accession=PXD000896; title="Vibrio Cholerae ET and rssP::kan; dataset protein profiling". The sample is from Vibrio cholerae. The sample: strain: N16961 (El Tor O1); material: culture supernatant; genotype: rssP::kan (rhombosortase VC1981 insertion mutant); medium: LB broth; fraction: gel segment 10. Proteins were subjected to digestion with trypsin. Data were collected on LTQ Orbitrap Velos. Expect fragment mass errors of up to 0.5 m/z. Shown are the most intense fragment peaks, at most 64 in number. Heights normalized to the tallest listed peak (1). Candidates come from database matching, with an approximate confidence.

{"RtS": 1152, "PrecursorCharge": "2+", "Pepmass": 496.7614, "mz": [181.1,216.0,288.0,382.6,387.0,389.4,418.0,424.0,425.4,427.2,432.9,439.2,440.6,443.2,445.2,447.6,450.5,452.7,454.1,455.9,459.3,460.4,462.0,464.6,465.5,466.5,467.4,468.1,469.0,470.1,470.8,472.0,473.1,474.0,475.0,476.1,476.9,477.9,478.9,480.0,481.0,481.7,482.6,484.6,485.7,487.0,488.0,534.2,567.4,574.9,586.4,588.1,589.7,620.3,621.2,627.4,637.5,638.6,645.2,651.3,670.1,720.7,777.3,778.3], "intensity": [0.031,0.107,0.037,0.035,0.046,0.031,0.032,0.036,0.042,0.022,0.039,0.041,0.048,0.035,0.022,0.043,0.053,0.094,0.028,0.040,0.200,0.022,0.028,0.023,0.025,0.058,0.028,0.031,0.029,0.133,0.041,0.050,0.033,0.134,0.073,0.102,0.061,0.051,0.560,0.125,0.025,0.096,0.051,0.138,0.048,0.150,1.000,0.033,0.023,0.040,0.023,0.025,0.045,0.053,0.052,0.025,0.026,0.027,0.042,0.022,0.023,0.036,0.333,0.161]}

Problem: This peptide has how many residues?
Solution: Residue count: 9.

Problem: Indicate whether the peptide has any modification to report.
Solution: No, none.

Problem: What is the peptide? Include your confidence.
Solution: SQGGEFVLR, 0.85; or none of these, 0.15

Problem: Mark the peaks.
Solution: 216.0 is b2, 288.0 is y2, 459.3 is b5, 460.4 is b5 iso1, 488.0 is precursor-H2O++, 534.2 is y4, 588.1 is b6-H2O, 777.3 is y7, 778.3 is y7 iso1

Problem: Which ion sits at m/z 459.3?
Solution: m/z: 459.3 | Ion: b5 | Description: the first 5 residues (SQGGE), charge 1+